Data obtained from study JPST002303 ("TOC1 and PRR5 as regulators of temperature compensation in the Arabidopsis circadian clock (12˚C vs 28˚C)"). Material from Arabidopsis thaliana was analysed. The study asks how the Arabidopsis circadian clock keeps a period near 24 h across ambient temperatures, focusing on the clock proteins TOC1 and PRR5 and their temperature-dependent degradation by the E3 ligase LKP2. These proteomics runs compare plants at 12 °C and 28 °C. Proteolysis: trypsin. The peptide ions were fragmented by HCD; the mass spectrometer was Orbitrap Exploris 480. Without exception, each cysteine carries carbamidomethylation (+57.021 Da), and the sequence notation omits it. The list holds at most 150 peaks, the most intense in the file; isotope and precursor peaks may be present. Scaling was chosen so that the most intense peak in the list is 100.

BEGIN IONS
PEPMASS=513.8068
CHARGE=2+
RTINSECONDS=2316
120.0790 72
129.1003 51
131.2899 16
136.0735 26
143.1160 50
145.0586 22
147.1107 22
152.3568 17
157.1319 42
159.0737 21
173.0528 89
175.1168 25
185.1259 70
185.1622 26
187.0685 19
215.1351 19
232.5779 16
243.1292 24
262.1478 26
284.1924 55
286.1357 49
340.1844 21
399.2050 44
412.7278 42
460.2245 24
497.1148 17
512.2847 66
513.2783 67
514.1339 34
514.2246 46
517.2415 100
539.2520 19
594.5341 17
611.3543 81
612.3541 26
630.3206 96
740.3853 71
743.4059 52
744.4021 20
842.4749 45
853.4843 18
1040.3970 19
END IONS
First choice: AIVLIGNNGR [confident, 99%]
PTMs: none
Formula: C44H79N15O13
Theoretical neutral mass: 1025.5982 Da
Precursor mass error: +0.8 ppm
Matched intensity: 30%
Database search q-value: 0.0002
Order not fixed by the main ion series: A1-I2, N7-G9
Interpreted peaks: a2 = 157.1319, y1 = 175.1168, b2 = 185.1259, b3 = 284.1924, y4 = 460.2245, y5 = 517.2415, y6 = 630.3206, y7 = 743.4059, y8 = 842.4749